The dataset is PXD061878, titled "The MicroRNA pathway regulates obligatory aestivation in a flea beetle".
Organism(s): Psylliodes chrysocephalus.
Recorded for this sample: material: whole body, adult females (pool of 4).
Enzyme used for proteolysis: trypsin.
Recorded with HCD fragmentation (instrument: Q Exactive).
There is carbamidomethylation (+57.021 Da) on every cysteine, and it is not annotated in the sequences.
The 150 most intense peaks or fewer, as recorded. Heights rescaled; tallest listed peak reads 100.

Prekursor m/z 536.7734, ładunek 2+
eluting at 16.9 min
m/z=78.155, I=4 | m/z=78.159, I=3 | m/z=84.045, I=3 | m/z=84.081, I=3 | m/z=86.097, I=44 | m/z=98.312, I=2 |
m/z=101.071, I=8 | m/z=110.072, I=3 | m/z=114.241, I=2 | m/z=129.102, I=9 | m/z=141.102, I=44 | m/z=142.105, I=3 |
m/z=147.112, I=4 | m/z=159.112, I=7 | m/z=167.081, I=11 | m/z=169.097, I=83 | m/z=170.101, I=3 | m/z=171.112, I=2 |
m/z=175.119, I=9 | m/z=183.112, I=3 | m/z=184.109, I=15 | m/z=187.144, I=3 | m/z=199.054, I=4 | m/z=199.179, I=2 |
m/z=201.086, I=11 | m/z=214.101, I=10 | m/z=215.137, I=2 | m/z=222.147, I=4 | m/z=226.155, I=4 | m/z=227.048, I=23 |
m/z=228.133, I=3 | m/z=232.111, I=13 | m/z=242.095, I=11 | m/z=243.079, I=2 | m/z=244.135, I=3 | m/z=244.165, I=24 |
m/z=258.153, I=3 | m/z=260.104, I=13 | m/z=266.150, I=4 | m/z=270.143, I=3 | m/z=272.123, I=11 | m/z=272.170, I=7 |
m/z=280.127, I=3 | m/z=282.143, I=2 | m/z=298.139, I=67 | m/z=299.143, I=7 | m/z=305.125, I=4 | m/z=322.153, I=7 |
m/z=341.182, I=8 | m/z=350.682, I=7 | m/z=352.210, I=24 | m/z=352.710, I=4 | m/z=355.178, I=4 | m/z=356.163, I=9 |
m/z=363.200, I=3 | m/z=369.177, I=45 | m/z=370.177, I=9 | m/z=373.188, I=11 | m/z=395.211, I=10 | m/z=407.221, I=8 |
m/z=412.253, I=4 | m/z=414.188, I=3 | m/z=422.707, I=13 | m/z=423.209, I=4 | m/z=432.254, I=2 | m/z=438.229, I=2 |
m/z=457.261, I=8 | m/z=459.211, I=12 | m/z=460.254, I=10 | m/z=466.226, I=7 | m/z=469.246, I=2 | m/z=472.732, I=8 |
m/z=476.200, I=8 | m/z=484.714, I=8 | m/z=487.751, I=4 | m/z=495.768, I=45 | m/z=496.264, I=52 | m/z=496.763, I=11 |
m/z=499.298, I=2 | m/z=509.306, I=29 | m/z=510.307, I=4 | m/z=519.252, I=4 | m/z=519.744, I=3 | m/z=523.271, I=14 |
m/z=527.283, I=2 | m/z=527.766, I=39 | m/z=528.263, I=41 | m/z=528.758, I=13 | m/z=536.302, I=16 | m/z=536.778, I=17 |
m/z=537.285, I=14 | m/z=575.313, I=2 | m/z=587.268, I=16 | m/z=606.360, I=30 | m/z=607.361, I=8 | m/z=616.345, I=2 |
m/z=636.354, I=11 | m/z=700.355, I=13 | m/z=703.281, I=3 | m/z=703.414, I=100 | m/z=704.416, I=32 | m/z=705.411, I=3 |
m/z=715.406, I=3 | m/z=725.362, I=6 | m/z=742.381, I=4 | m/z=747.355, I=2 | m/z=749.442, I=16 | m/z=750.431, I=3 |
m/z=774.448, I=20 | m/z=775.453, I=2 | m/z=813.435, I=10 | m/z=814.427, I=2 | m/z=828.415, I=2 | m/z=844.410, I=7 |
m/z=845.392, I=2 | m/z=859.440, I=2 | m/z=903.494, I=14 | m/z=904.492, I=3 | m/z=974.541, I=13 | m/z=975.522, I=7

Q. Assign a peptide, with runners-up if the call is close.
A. QMLLQHM[Oxidation]R, probability 0.99

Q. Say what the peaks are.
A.
  84.045 imm(Q-NH3)
  86.097 imm(L/I)
  101.071 a(1)
  110.072 imm(H)
  175.119 y(1)
  232.111 a(2)
  242.095 b(2)-H2O
  243.079 b(2)-NH3
  258.153 y(2)-CH4SO
  260.104 b(2)
  305.125 y(2)-NH3
  322.153 y(2)
  350.682 y(5)^2
  355.178 b(3)-H2O
  356.163 b(3)-NH3
  373.188 b(3)
  395.211 y(3)-CH4SO
  407.221 y(6)^2
  459.211 y(3)
  469.246 b(4)-NH3
  523.271 y(4)-CH4SO
  527.766 prec-H2O^2
  528.263 prec-H2O^2 13C
  587.268 y(4)
  636.354 y(5)-CH4SO
  700.355 y(5)
  749.442 y(6)-CH4SO
  813.435 y(6)

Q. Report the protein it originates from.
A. Uncharacterized protein (PSYICH_LOCUS1702, A0A9P0CBI3), residues 231 to 238; the same sequence is also encoded elsewhere (other genes: 1).

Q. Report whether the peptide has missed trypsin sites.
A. Missed sites: 0.

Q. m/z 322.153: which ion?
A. Peak at m/z 322.153, assigned y(2): the last 2 residues (MR), charge 1+.